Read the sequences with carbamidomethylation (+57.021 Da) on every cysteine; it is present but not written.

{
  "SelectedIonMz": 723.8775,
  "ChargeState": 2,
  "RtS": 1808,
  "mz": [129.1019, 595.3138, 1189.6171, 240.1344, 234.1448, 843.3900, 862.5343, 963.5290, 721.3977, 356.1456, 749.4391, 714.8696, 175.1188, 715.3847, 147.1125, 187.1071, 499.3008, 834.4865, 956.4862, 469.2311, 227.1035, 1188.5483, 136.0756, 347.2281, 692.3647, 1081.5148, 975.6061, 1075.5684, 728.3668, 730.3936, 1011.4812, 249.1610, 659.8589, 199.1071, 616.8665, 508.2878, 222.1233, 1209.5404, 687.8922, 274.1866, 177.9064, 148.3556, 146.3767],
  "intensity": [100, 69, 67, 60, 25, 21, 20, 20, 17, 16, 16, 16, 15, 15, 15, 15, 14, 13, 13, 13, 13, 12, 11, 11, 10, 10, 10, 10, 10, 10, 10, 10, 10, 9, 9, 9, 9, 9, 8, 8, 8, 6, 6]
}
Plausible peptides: {"EKPEEIKMDISK": "99%"}
PTMs: none
Formula: C62H107N15O22S
Monoisotopic mass: 1445.7436 Da
Precursor mass error: -2.2 ppm
Explained intensity: 61%
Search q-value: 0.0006
From protein: Integrin beta-8 (ITGB8, P26012)
Taxon: Homo sapiens
Order not fixed by the main ion series: E1-K2, P3-E4, K7-D9
Peak identities:
147.1125	y1
234.1448	y2
347.2281	y3
721.3977	y6
834.4865	y7
963.5290	y8
1189.6171	y10
595.3138	y10++
129.1019	y1-H2O
240.1344	b2-H2O
714.8696	parent-H2O++
199.1071	internal-PE-CO
227.1035	internal-PE
356.1456	internal-PEE
469.2311	internal-PEEI
728.3668	internal-PEEIKM

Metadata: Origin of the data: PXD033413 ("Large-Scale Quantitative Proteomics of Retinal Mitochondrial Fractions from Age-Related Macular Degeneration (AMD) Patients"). Taxonomy: Homo sapiens. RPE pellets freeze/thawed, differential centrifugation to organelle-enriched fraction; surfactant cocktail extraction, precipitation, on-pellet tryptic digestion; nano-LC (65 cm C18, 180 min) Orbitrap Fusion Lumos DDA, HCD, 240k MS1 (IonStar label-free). Sample details: material: retinal pigment epithelium, organelle-enriched fraction; clinical group: early AMD (Minnesota Grading System stage 2). Cleavage enzyme: trypsin. Instrument: Orbitrap Fusion Lumos.